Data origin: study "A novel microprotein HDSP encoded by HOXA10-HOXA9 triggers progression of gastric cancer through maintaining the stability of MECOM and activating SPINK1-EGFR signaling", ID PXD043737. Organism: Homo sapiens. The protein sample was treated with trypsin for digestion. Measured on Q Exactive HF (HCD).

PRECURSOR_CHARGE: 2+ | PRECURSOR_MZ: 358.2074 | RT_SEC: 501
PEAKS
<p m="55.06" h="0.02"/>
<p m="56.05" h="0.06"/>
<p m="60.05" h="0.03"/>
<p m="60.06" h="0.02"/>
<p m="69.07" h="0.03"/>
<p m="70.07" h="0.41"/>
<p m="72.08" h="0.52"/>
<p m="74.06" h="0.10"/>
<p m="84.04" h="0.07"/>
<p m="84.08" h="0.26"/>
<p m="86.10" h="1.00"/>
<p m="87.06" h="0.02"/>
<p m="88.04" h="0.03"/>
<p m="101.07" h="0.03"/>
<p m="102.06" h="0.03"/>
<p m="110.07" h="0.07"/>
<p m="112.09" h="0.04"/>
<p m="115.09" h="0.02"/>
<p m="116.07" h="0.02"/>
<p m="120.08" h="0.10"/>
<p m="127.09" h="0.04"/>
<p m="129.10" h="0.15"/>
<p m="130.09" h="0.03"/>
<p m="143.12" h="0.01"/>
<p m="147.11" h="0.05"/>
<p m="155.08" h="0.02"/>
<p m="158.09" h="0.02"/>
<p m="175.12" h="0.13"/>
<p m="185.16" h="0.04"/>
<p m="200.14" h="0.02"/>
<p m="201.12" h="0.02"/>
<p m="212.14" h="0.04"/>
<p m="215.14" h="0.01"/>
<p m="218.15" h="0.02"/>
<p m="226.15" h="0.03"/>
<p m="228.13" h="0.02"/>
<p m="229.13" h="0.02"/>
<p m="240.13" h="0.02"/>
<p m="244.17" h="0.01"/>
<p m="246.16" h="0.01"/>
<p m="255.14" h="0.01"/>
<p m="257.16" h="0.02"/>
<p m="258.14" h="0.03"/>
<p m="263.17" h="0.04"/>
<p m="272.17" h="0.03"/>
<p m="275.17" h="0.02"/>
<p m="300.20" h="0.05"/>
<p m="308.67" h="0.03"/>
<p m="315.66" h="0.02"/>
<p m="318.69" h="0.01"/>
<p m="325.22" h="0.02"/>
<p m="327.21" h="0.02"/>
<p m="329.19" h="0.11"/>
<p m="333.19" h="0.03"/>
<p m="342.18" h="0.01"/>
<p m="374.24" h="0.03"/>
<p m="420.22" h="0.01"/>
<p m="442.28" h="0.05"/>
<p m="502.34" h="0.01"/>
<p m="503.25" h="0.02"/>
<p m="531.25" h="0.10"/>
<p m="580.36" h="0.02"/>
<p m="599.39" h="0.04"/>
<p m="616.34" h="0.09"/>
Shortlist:
  LVSSPGR, 35%
  something unlisted, 65%
Marked peaks: y1 (175.12) | y3 (329.19) | y5 (503.25) | b3 (300.20) | y1-NH3 (158.09) | a2 (185.16) | internal-PG-CO (127.09) | internal-PG (155.08) | imm. S (60.05) | imm. P (70.07) | imm. V (72.08) | imm. L/I (86.10) | imm. R-NH3 (112.09)